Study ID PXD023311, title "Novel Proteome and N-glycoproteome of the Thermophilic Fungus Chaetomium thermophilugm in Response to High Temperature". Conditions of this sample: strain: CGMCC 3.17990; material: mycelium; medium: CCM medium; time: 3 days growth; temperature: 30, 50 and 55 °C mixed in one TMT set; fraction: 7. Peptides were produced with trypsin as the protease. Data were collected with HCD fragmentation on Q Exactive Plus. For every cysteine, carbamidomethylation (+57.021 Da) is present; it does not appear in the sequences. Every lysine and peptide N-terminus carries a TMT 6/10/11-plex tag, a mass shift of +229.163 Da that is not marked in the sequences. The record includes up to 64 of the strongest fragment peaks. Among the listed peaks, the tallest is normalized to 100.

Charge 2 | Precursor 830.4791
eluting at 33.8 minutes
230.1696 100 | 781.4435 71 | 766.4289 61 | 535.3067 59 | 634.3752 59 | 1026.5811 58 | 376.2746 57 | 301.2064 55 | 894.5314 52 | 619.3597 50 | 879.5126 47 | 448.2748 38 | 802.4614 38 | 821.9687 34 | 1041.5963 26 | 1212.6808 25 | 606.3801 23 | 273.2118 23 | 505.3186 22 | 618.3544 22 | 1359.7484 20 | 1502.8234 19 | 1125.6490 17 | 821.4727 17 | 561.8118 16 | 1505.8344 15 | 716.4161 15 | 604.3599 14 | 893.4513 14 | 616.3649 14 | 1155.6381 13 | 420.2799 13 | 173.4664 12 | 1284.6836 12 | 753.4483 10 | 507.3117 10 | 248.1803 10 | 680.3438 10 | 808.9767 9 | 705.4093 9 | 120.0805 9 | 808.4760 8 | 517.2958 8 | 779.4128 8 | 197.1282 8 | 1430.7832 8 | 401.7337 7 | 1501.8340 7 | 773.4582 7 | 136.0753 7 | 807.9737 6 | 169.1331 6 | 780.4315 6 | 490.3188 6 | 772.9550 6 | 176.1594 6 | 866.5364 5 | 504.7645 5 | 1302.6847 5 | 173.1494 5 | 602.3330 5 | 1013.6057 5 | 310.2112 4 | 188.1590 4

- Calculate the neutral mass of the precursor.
  Result 1658.944 Da; calc: (m/z − 1.00728) × 2.

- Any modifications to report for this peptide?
  No, there is none to report.

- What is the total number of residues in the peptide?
  It contains 10 residues.

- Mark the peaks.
  120.08 [imm(F)]; 230.17 [tag ion]; 273.21 [a1]; 301.21 [b1]; 376.27 [y1]; 420.28 [a2]; 448.27 [b2]; 505.32 [y2]; 507.31 [a3]; 517.30 [b3-H2O]; 535.31 [b3]; 602.33 [y3-NH3]; 606.38 [a4]; 616.36 [b4-H2O]; 619.36 [y3]; 634.38 [b4]; 753.45 [a5]; 766.43 [y4]; 781.44 [b5]; 821.47 [p-H2O 2+]; 821.97 [p-NH3 2+]; 866.54 [a6]; 879.51 [y5]; 894.53 [b6]; 1013.61 [a7]; 1026.58 [y6]; 1041.60 [b7]; 1125.65 [y7]; 1155.64 [b8]; 1212.68 [y8]; 1284.68 [b9]; 1359.75 [y9]

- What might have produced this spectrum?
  {"AFSVFLFNEK": "99%"}